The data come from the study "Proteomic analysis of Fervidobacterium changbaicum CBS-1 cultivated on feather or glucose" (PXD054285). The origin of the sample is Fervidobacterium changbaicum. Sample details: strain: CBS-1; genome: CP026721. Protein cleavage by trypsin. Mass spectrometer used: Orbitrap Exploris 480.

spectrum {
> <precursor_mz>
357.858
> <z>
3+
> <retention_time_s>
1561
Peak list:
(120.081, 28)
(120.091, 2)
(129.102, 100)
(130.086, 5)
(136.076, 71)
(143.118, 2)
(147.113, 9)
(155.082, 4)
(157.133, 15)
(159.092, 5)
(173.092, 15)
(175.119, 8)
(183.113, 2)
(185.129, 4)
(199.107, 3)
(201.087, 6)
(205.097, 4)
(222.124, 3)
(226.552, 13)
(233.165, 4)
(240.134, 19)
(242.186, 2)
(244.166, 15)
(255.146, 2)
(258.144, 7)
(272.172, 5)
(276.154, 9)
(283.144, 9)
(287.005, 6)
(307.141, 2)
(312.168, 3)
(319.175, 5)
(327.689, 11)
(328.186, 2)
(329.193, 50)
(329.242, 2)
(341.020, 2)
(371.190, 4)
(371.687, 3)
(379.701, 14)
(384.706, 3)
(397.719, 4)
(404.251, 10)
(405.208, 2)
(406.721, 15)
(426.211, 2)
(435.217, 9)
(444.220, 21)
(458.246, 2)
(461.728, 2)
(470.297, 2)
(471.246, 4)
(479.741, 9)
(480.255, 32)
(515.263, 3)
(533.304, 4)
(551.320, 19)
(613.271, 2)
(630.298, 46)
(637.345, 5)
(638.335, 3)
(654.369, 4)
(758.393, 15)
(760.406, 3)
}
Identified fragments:
175.12 → y1
272.17 → y2
329.19 → y3
444.22 → y4
630.30 → y5
758.39 → y6
379.70 → y6²⁺
479.74 → y8²⁺
185.13 → b2
255.15 → y2-NH3
312.17 → y3-NH3
426.21 → y4-H2O
613.27 → y5-NH3
307.14 → y5-NH3²⁺
371.19 → y6-NH3²⁺
435.22 → y7-H2O²⁺
157.13 → a2
515.26 → internal-AEKW
159.09 → W immonium
Candidates:
1. LAEKWDGPR [0.50]
2. IAEKWDGPR [0.50]
Neutral mass: 1070.552 Da